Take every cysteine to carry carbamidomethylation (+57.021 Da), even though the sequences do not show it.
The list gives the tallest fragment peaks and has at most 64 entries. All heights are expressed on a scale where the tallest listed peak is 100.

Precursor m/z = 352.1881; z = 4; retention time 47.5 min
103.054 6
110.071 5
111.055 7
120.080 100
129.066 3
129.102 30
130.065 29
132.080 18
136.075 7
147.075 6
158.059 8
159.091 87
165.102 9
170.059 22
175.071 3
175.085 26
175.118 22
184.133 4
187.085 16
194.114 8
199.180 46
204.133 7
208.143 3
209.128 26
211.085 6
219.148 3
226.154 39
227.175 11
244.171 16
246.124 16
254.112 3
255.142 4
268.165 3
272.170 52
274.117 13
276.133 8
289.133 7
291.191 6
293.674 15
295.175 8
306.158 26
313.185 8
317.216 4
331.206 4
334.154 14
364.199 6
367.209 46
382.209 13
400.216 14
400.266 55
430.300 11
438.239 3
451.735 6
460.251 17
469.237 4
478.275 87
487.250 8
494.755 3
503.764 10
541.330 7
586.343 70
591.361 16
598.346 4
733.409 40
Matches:
* KPSSSWFWKPR (99%)
Intensity explained: 62%
Protein match: Gasdermin-D (GSDMD, P57764)
Protein positions: 43-53
Taxon: Homo sapiens
Precursor neutral mass: 1404.723 Da
Residues the ladder does not order: K1-P2
Fragment ions: 175.118 -> y1, 272.170 -> y2, 400.266 -> y3, 586.343 -> y4, 293.674 -> y4^2, 733.409 -> y5, 367.209 -> y5^2, 460.251 -> y6^2, 503.764 -> y7^2, 226.154 -> b2, 313.185 -> b3, 400.216 -> b4, 487.250 -> b5, 255.142 -> y2-NH3, 451.735 -> y6-NH3^2, 494.755 -> y7-H2O^2, 208.143 -> b2-H2O, 209.128 -> b2-NH3, 295.175 -> b3-H2O, 382.209 -> b4-H2O, 469.237 -> b5-H2O, 147.075 -> int. SS-CO, 175.071 -> int. SS, 246.124 -> int. SW-CO, 274.117 -> int. SW, 306.158 -> int. WF-CO, 334.154 -> int. WF, 120.080 -> Imm-F, 159.091 -> Imm-W

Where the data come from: Sampled organism(s): Homo sapiens. Sample conditions: extract: whole proteome; method: triplex SILAC (light/medium/heavy), basic reversed-phase fractionation, Q Exactive; silac mix: light lenalidomide 1 uM, medium lenalidomide 10 uM, heavy DMSO; fraction: 24. Protein cleavage by trypsin. Peptides were fragmented with HCD.